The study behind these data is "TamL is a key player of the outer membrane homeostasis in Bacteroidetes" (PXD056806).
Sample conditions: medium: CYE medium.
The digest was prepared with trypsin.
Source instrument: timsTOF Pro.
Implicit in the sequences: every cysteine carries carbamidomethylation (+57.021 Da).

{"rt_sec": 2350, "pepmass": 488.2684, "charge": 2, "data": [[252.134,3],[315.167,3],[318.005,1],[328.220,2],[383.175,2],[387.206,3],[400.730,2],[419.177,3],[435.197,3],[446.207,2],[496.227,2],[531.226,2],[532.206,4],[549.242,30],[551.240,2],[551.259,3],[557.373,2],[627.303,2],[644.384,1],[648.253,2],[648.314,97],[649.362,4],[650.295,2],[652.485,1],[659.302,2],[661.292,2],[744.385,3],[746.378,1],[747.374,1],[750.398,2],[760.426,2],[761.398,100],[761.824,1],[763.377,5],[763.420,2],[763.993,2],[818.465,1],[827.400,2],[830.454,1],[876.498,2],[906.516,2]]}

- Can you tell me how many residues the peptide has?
  The peptide has 8 residues.

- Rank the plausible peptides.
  {"TIIVNMER": 0.99}

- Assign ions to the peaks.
  435.197 y3 +MER | 549.242 y4 +N | 648.314 y5 +V | 761.398 y6 +I | 328.220 b3 +TII | 531.226 y4-H2O | 532.206 y4-NH3 | 744.385 y6-NH3